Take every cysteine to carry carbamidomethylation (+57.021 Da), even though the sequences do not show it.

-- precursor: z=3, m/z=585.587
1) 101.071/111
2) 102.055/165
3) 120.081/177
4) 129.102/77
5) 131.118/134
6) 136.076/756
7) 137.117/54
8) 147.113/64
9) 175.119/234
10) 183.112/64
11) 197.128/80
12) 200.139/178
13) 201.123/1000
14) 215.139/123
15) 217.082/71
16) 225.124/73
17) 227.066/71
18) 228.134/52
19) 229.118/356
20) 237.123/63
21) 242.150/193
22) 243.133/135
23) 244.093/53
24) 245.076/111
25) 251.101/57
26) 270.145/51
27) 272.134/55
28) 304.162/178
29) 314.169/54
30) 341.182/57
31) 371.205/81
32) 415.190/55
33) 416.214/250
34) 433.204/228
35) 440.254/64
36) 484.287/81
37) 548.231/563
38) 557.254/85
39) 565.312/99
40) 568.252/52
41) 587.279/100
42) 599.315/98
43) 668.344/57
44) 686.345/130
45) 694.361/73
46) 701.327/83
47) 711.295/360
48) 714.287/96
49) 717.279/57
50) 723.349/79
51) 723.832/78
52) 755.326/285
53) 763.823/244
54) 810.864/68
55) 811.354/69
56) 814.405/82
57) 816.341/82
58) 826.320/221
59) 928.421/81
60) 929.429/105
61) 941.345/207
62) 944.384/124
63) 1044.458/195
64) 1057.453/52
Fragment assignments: 101.071 immonium Q; 102.055 immonium E; 136.076 immonium Y; 175.119 y1+; 201.123 a2+; 217.082 DE-CO internal; 227.066 DE-H2O internal; 229.118 b2+; 244.093 QD internal; 245.076 DE internal; 272.134 RN(deam) internal; 304.162 y2+; 371.205 VRN(deam) internal; 415.190 y3-H2O+; 433.204 y3+; 484.287 b4+; 548.231 y4+; 599.315 b5+; 686.345 b6+; 711.295 y5+; 714.287 y11++; 763.823 y12++; 811.354 y13-H2O++; 814.405 b7+; 826.320 y6+; 929.429 b8+; 941.345 y7+; 1044.458 b9+
Sequence: DLVRN(deam)SQDDYDEER
Confidence: 99%
Molecular formula: C70H107N21O32
Theoretical neutral mass: 1753.7391 Da
Explained intensity: 63%
Backbone bonds with an ion: 12 of 13
Protein: Signal recognition particle subunit SRP72 (SRP72, O76094)
Taxon: Homo sapiens
Order not shown by the fragments: D1-L2

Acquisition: Taxon: Homo sapiens. Sample conditions: material: prostate tissue (FFPE); method: Super-SILAC spike-in, Q Exactive; extract: whole cell protein extract, FASP, SAX fractionated. The protein sample was treated with trypsin for digestion. Dissociation method: HCD.